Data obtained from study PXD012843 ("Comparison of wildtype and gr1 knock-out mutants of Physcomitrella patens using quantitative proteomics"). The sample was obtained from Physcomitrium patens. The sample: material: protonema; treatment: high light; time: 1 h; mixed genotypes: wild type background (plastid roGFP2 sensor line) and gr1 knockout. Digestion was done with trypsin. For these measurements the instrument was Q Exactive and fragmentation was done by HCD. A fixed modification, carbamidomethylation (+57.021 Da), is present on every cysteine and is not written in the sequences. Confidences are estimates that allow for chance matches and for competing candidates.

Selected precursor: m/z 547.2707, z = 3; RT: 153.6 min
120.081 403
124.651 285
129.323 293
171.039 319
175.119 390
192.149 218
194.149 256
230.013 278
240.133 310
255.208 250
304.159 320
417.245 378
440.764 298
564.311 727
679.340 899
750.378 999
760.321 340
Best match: EKDFEQIADFLER
Match probability: 99%
Lower-ranked matches: nothing close
Elemental formula: C73H110N18O25; Calculated monoisotopic mass: 1638.7890 Da; Backbone bonds with an ion: 6 of 12; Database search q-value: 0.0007; Protein match: Serine hydroxymethyltransferase (LOC112292574, A9TQS1); Protein positions: 408-420; Species: Physcomitrium patens; Precursor neutral mass: 1638.790 Da; Stretches of unproven order: E1-I7
Fragment assignments: 750.38 -> y6, 679.34 -> y5, 564.31 -> y4, 120.08 -> imm(F), 175.12 -> y1, 417.25 -> y3, 760.32 -> b6-NH3, 304.16 -> y2, 240.13 -> b2-H2O